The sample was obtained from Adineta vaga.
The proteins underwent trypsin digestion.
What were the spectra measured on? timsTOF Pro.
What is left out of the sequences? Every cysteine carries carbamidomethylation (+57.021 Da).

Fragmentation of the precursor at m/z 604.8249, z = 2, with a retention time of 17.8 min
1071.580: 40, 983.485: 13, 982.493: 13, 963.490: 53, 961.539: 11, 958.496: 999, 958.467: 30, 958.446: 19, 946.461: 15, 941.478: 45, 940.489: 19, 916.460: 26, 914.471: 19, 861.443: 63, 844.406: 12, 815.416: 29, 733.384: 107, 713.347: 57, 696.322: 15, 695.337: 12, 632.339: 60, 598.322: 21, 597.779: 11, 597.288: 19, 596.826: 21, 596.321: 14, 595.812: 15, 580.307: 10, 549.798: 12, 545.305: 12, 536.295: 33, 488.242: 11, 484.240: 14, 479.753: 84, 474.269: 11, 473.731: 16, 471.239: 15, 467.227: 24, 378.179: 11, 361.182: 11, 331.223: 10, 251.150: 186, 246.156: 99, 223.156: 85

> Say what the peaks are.
246.156,y2
361.182,y3
474.269,y4
545.305,y5
632.339,y6
733.384,y7
861.443,y8
958.496,y9
479.753,y9^2
1071.580,y10
536.295,y10^2
251.150,b2
963.490,b9
940.489,y9-18
941.478,y9-17
471.239,y9-17^2
946.461,b9-17
473.731,b9-17^2
223.156,a2
595.812,prec-18^2
598.322,int(PQTSAI)

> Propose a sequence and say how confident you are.
HLPQTSAIDAR (prob. 99%)

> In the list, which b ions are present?
b2 and b9.